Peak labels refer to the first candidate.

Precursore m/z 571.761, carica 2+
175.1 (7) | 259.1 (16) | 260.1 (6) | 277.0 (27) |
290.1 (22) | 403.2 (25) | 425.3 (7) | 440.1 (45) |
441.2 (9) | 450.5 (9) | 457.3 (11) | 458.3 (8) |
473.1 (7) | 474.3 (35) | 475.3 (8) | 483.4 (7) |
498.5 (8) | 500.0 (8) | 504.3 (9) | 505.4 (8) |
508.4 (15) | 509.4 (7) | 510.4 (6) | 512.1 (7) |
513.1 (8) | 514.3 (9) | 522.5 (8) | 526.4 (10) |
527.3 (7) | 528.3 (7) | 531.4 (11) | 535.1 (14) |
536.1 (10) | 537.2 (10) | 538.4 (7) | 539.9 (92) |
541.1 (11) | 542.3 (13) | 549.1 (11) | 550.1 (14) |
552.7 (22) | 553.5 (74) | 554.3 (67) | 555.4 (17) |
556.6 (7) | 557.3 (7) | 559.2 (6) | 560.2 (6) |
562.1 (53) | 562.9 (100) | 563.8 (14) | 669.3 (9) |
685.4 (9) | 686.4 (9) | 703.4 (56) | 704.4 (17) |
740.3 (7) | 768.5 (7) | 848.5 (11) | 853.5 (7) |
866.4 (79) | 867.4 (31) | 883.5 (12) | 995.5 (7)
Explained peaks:
175.1: y1
259.1: b2-H2O
277.0: b2
290.1: y2
403.2: y3
440.1: b3
441.2: b3 isotope
474.3: y4
475.3: y4 isotope
557.3: y5-H2O
562.9: precursor-H2O++
669.3: b5
685.4: y6-H2O
703.4: y6
704.4: y6 isotope
740.3: b6
848.5: y7-H2O
853.5: b7
866.4: y7
867.4: y7 isotope
995.5: y8
Top hit: M(+15.99)EYQTALDR - near certain, 99%
Formula: C47H75N13O18S
Intensity explained: 45%
Bonds covered: 7 of 8
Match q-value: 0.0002
Residues whose order the peaks leave open: Q4-T5

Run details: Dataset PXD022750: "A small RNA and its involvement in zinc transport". Taxonomy: Haloferax volcanii. The sample: strain: H66; genotype: wild type; material: cells; extract: cytosolic fraction; medium: Hv-Ca medium with uracil; time: exponential phase (OD650 0.6-0.74). Digestion: trypsin. Instrument and fragmentation method: LTQ Orbitrap Velos, CID. Expect fragment mass errors of up to 0.5 m/z.